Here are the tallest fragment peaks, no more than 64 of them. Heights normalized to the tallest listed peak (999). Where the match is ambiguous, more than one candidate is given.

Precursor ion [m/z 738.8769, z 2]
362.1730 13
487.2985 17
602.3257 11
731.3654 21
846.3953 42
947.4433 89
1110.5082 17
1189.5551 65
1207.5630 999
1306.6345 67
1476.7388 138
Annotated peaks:
487.2985 y5
602.3257 y6
731.3654 y7
846.3953 y8
947.4433 y9
1110.5082 y10
1207.5630 y11
1306.6345 y12
1189.5551 y11-H2O
1476.7388 precursor
362.1730 int PYT
Best hit: LGVPYTDEDIAGAR, probability 0.99
Chemical formula: C64H101N17O23 | Error: +9.2 ppm | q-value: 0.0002

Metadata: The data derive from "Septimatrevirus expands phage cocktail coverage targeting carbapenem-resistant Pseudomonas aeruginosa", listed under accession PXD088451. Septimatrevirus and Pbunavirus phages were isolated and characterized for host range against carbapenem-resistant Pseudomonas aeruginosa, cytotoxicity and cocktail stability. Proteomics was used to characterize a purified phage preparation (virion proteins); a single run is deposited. The peptides come from proteins digested with trypsin. Note that the instrument was timsTOF HT.